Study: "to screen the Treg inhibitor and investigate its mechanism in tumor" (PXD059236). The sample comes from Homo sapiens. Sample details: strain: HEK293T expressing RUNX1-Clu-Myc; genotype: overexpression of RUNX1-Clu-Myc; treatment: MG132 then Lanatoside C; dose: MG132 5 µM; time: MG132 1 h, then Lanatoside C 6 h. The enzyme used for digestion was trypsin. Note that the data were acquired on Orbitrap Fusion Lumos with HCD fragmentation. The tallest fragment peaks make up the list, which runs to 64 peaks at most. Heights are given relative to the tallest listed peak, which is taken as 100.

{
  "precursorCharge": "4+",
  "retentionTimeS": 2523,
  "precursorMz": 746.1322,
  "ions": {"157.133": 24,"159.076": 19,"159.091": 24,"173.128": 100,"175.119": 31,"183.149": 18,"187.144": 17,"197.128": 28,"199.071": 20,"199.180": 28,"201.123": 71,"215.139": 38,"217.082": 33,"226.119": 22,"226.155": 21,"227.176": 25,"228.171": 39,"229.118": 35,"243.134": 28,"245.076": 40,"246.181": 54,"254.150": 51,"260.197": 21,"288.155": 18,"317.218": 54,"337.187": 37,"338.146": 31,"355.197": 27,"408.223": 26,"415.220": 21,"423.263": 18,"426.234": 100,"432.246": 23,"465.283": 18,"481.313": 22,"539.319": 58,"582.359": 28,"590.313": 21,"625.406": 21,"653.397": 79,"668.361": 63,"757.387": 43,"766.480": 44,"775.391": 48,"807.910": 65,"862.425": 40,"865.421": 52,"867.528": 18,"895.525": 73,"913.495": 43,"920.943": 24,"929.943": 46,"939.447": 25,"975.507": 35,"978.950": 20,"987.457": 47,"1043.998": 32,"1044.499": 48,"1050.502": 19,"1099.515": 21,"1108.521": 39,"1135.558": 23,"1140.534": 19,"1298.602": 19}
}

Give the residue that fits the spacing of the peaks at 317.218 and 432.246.
Gap 115.028: aspartate (D), residue mass 115.027.

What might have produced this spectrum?
KVPGVTAIELDEDTGTFRIYGESADAVK, confident

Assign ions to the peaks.
b2 (228.171) | y2 (246.181) | int VPG (254.150) | y3 (317.218) | int PGVT (355.197) | y4-NH3 (415.220) | int PGVTA (426.234) | y4 (432.246) | b5 (481.313) | int PGVTAI (539.319) | b6 (582.359) | y6 (590.313) | a7 (625.406) | b7 (653.397) | y14++ (757.387) | b8 (766.480) | y15++ (807.910) | y16++ (865.421) | a9 (867.528) | b9 (895.525) | y17-H2O++ (920.943) | y17++ (929.943) | y9 (939.447) | y18-NH3++ (978.950) | y18++ (987.457) | y19++ (1043.998) | y19++ iso1 (1044.499) | y20-H2O++ (1099.515) | y20++ (1108.521)